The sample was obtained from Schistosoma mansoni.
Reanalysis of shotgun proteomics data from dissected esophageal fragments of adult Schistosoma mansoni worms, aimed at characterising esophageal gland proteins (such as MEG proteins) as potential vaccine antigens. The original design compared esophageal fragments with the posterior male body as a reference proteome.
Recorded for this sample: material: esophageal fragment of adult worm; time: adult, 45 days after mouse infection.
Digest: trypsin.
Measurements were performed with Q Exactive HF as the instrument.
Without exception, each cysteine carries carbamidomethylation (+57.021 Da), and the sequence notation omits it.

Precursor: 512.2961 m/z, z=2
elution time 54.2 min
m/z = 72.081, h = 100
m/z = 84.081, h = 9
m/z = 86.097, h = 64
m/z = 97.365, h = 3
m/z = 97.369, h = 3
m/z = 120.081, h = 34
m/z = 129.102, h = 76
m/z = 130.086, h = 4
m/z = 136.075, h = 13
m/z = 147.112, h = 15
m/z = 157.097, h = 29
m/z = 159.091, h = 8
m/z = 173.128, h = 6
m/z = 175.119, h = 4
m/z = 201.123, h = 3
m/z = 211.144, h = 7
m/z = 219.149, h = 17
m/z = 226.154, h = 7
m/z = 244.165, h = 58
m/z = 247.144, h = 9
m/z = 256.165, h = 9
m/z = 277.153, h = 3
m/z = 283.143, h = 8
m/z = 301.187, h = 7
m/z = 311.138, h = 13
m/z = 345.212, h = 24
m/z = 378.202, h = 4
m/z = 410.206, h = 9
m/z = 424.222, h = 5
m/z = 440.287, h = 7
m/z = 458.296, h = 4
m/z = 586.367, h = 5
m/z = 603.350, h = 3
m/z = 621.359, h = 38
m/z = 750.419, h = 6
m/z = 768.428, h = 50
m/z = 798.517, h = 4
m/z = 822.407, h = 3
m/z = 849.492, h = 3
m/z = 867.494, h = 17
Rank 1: GVVFYLTPK (prob. 0.99)
Modifications: none
Molecular formula: C51H78N10O12
Calculated mass: 1022.5801 Da
Precursor error: -2.4 ppm
Backbone bonds with an ion: 7 of 8
Protein's organism: Schistosoma mansoni
Order not shown by the fragments: G1-V2
Fragment matches:
- y1 +K, 147.112
- y2 +P, 244.165
- y3 +T, 345.212
- y4 +L, 458.296
- y5 +Y, 621.359
- y6 +F, 768.428
- y7 +V, 867.494
- b2 +GV, 157.097
- b3 +V, 256.165
- y1-NH3, 130.086
- y2-H2O, 226.154
- y4-H2O, 440.287
- y5-H2O, 603.350
- y6-H2O, 750.419
- y7-H2O, 849.492
- a2, 129.102
- internal VF-CO, 219.149
- internal VF, 247.144
- internal YL, 277.153
- internal FY-CO, 283.143
- internal FY, 311.138
- internal YLT, 378.202
- internal VFY, 410.206
- internal FYL, 424.222
- V immonium, 72.081
- K-NH3 immonium, 84.081
- L/I immonium, 86.097
- F immonium, 120.081
- Y immonium, 136.075